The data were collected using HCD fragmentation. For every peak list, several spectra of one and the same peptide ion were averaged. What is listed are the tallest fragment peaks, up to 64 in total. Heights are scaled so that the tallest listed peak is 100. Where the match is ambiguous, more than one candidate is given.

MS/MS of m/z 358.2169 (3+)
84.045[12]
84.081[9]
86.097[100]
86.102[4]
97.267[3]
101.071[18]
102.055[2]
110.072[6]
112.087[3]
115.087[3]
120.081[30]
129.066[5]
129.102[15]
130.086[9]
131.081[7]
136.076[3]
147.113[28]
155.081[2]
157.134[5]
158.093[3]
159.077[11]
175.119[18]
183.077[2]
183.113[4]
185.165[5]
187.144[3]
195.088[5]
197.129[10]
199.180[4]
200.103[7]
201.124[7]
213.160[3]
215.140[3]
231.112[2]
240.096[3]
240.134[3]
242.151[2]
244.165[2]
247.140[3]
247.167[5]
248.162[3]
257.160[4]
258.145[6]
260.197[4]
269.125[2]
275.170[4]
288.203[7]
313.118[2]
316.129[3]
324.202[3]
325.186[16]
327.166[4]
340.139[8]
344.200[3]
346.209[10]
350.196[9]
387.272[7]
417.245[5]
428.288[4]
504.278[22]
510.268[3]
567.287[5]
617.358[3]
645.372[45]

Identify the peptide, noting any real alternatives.
LTQLISAAQK, 99%

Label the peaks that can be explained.
84.045  imm(Q-NH3)
84.081  imm(K-NH3)
86.097  imm(L/I)
101.071  imm(Q)
129.102  y(1)-H2O
130.086  y(1)-NH3
147.113  y(1)
187.144  a(2)
197.129  b(2)-H2O
215.140  b(2)
257.160  y(2)-H2O
258.145  y(2)-NH3
275.170  y(2)
325.186  b(3)-H2O
346.209  y(3)
417.245  y(4)
504.278  y(5)
617.358  y(6)